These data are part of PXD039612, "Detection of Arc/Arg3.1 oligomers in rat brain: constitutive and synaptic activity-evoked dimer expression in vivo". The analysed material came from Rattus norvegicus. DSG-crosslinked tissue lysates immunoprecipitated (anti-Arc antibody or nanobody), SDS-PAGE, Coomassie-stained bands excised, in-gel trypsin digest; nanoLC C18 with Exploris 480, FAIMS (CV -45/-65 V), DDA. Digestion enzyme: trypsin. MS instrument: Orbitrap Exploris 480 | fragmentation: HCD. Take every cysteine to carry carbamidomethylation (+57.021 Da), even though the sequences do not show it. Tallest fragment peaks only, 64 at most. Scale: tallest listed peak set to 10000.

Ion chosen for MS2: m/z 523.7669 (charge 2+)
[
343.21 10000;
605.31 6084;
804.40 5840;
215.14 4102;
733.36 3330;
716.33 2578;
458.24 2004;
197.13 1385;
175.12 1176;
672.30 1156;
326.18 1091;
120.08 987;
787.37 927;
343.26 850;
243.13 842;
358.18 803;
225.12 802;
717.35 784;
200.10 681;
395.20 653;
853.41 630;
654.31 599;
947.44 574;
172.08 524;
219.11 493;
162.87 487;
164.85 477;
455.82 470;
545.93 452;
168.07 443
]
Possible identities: {"ELAQFDPAR": 0.99}
Elemental formula: C46H71N13O15
Mass error: -0.0 ppm
Backbone bonds with an ion: 6 of 8
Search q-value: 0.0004
Neutral mass: 1045.519 Da
Peak assignments:
120.08  F immonium
175.12  y1
200.10  internal AQ
215.14  a2
225.12  b2-H2O
243.13  b2
326.18  y3-NH3
343.21  y3
358.18  y6-H2O 2+
458.24  y4
605.31  y5
716.33  y6-NH3
733.36  y6
787.37  y7-NH3
804.40  y7